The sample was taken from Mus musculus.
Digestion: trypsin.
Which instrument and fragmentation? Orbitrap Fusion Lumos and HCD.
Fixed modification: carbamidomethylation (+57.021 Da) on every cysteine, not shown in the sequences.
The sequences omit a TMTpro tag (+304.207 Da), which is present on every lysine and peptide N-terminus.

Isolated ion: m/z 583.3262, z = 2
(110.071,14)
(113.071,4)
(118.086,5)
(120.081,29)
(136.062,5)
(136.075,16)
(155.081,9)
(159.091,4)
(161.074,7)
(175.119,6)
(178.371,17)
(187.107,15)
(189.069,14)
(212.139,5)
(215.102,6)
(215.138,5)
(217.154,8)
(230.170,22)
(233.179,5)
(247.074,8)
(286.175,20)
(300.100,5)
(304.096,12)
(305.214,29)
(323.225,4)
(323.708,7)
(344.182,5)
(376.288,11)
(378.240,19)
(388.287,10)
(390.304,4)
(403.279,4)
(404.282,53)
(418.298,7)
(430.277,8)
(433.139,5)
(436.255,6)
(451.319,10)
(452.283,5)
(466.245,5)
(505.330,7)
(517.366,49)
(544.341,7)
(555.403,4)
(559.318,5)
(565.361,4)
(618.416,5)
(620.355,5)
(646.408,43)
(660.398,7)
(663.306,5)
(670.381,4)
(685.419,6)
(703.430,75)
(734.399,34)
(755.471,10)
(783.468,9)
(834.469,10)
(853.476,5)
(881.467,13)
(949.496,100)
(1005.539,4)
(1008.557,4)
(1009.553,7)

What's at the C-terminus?
V, that is, valine.

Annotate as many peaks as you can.
y1 +V	118.086
y2 +V	217.154
b1 +V	404.282
b2 +L	517.366
b3 +E	646.408
b4 +G	703.430
b5 +M	834.469
b6 +D	949.496
b4-H2O	685.419
a1	376.288
a3	618.416
int(GM-CO)	161.074
int(DV-CO)	187.107
int(GM)	189.069
int(DV)	215.102
int(MD)	247.074
int(GMD)	304.096
int(EGMD)	433.139
tag ion	305.214

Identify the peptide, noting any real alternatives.
VLEGMDVV 99%

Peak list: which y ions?
y1 and y2.